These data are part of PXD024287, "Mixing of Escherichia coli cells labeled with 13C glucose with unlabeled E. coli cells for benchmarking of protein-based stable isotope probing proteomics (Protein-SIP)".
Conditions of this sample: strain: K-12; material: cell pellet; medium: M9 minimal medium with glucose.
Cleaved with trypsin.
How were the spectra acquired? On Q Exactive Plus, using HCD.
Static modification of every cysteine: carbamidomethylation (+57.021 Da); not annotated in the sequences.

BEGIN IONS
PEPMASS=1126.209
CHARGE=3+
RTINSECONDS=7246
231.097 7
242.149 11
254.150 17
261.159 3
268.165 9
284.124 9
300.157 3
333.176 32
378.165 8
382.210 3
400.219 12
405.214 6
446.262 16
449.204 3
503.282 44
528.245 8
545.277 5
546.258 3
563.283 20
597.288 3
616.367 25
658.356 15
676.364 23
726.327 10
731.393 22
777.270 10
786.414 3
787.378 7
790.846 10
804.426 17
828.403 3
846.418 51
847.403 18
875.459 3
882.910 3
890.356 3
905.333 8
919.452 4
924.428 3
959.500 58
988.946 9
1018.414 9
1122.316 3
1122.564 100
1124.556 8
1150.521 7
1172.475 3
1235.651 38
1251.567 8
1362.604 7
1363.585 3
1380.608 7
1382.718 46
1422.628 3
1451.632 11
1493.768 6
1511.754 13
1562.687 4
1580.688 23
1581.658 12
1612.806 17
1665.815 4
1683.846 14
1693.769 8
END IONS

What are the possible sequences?
GTIQYLQDCATEAEIATEFLYIDDIGLGEK
Posterior probability: 0.99

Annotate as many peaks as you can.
[(1122.564, "y10"), (959.500, "y9"), (846.418, "y8"), (1382.718, "y12"), (503.282, "y5"), (1235.651, "y11"), (333.176, "y3"), (616.367, "y6"), (676.364, "b6"), (1580.688, "b14"), (731.393, "y7"), (563.283, "b5"), (1612.806, "y14"), (804.426, "b7"), (254.150, "b3-H2O"), (446.262, "y4"), (658.356, "b6-H2O"), (1683.846, "y15"), (1511.754, "y13"), (400.219, "b4"), (242.149, "int IQ"), (378.165, "int TEF"), (1693.769, "b15"), (1251.567, "b11"), (231.097, "int TE"), (1380.608, "b12"), (1150.521, "b10"), (1362.604, "b12-H2O"), (405.214, "int IQY"), (919.452, "b8"), (1562.687, "b14-H2O"), (449.204, "int ATEF"), (382.210, "b4-H2O"), (786.414, "b7-H2O"), (1363.585, "b12-NH3"), (261.159, "int FL"), (546.258, "b5-NH3"), (828.403, "y8-H2O"), (300.157, "int LGE")]

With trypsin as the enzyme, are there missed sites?
There are none.

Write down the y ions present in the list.
y3, y4, y5, y6, y7, y8, y9, y10, y11, y12, y13, y14 and y15.